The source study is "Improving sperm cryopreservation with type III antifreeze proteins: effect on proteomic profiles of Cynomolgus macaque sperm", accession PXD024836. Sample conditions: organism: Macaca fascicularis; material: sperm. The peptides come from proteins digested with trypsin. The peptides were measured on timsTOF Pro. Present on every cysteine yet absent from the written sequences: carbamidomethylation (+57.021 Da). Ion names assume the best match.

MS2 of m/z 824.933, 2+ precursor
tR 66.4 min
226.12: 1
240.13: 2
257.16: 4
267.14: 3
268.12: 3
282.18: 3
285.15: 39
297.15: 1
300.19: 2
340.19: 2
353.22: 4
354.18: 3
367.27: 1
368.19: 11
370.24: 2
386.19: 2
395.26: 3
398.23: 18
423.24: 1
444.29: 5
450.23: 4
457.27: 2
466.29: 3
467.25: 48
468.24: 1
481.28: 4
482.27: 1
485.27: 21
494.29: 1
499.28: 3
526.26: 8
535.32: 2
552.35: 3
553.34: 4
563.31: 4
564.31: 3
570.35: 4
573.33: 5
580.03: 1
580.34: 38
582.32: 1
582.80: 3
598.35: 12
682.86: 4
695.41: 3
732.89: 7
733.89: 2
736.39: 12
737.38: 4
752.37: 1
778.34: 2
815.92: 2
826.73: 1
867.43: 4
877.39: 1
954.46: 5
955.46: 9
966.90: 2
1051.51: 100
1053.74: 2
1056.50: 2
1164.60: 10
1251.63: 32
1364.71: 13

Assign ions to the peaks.
444.29: y4; 573.33: y5 +E; 736.39: y6 +Y; 867.43: y7 +M; 954.46: y8 +S; 1051.51: y9 +P; 526.26: y9²⁺; 1164.60: y10 +L; 582.80: y10²⁺; 1251.63: y11 +S; 1364.71: y12 +I; 682.86: y12²⁺; 285.15: b3 +NAV; 398.23: b4 +I; 485.27: b5 +S; 598.35: b6 +L; 370.24: y3-NH3; 267.14: b3-H2O; 268.12: b3-NH3; 467.25: b5-H2O; 468.24: b5-NH3; 580.34: b6-H2O; 257.16: a3; 457.27: a5; 570.35: a6; 815.92: precursor-H2O²⁺

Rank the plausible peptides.
NAVISLPSMYEGLVR
Certainty: almost certain
Competing matches: none in contention

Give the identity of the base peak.
The ion at m/z 1051.51 is y9, corresponding to the last 9 residues (PSMYEGLVR), charge 1+.